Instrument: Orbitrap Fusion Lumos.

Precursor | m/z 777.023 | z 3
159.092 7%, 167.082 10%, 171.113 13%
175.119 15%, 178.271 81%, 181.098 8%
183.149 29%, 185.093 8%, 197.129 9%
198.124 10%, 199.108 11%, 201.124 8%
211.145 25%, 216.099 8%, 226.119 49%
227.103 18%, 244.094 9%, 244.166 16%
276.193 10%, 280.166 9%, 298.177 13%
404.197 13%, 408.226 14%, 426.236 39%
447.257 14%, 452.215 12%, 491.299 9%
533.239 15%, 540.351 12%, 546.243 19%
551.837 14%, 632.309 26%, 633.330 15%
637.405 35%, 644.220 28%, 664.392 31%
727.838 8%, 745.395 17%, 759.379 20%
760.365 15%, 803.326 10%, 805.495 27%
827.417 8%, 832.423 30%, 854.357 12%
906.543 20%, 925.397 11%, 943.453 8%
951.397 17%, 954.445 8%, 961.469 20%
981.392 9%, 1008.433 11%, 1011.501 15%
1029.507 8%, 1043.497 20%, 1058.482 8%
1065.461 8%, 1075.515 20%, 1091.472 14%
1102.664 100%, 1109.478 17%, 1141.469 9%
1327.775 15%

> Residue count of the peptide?
21 residues in total.

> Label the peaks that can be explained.
244.166 = y2, 404.197 = y3, 533.239 = y4, 632.309 = y5, 745.395 = y6, 832.423 = y7, 961.469 = y8, 1075.515 = y9, 171.113 = b2, 1141.469 = b11, 943.453 = y8-H2O, 1058.482 = y9-NH3, 408.226 = b5-H3PO4, 981.392 = b9-H2O, 1043.497 = b11-H3PO4

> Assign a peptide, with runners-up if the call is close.
VAAS[Phospho]PKS[Phospho]PTAALNESLVEC[Carbamidomethyl]PK (confidence 90%); VAAS[Phospho]PKSPT[Phospho]AALNESLVEC[Carbamidomethyl]PK (confidence 5%)
Same sequence; the site is what is uncertain.

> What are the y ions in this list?
y2, y3, y4, y5, y6, y7, y8 and y9.

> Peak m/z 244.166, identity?
The peak at m/z 244.166 belongs to y2, i.e. the last 2 residues (PK), charge 1+.